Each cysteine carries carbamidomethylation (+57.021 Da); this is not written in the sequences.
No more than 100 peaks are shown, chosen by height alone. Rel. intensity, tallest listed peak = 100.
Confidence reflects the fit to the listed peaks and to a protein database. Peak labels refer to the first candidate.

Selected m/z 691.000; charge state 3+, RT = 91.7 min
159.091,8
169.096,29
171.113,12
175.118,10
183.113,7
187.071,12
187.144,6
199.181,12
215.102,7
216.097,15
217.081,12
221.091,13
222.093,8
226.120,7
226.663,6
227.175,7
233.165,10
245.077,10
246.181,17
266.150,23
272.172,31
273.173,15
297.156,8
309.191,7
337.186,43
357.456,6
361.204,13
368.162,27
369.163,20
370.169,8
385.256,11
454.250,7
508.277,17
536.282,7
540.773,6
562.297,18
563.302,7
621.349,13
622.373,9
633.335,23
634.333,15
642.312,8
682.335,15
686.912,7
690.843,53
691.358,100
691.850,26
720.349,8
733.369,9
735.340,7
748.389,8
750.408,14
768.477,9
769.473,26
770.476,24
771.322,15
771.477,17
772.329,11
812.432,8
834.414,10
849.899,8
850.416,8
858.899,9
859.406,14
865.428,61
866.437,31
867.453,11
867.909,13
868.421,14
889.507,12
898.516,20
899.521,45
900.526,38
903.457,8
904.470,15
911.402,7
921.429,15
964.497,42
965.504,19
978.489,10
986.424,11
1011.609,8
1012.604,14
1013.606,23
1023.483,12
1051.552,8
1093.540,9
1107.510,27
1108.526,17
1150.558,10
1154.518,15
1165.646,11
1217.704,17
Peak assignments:
m/z 865.43: y7
m/z 337.19: b4
m/z 964.50: y8
m/z 866.44: y7 iso1
m/z 169.10: b2
m/z 1107.51: b14
m/z 633.34: b8
m/z 266.15: b3
m/z 965.50: y8 iso1
m/z 562.30: b7
m/z 508.28: y4
m/z 246.18: y2
m/z 634.33: b8 iso1
m/z 216.10: ASG internal
m/z 921.43: b12
m/z 750.41: y6
m/z 859.41: y18-17(2+)
m/z 867.91: y18(2+)
m/z 361.20: y3
m/z 834.41: b11
m/z 1150.56: y10
m/z 1093.54: y9
m/z 858.90: y18-18(2+)
m/z 733.37: y6-17
m/z 297.16: APGA internal
m/z 226.12: APG internal
m/z 309.19: a4
m/z 563.30: b7 iso1
Candidate sequences:
  APPAPGAASGGSGEVDELFDVK - almost certain
Modifications: none; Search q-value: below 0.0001; Protein: Coatomer subunit epsilon (COPE, Q60445); Residues: 2-23; Organism: Cricetulus griseus

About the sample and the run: Biological source: Cricetulus griseus. Conditions of this sample: strain: CHO-K1 (monoclonal antibody producing); material: cells; medium: SFM-II; treatment: temperature shift to 31 °C. Enzymatic digestion was performed using trypsin. The measurements used Orbitrap Eclipse as the mass spectrometer and HCD for fragmentation.